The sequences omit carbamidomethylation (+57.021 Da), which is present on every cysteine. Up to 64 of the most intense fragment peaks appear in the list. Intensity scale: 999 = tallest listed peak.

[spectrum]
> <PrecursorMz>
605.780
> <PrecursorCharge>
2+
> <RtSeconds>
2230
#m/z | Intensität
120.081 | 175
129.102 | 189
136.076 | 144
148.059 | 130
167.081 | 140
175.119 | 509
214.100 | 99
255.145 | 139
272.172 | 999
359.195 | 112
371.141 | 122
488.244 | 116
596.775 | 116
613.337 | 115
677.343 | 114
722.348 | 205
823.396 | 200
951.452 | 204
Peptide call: QMQTSFSEPR
Est. probability: 99%
Modifications: none; Molecular formula: C50H79N15O18S; Calculated mass: 1209.5448 Da; Share of listed intensity explained: 73%; Bonds covered: 6 of 9; Precursor neutral mass: 1209.545 Da; Specificity: one end was not made by the enzyme
Marked peaks:
ion	m/z
F immonium	120.08
y1	175.12
y2-NH3	255.15
y2	272.17
b3-NH3	371.14
y4	488.24
p-H2O^2	596.78
y6	722.35
y7	823.40
y8	951.45

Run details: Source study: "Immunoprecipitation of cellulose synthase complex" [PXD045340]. The sample is from Arabidopsis thaliana. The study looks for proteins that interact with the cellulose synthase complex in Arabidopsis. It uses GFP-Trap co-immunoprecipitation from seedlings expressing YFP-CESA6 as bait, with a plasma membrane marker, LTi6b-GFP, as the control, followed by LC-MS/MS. The sample: material: seedlings; genotype: expressing LTi6b-GFP; treatment: control bait LTi6b-GFP; time: 10 days old; extract: GFP-Trap immunoprecipitation, on-bead trypsin digest. Proteolysis: trypsin. Run on Q Exactive, fragmented with HCD.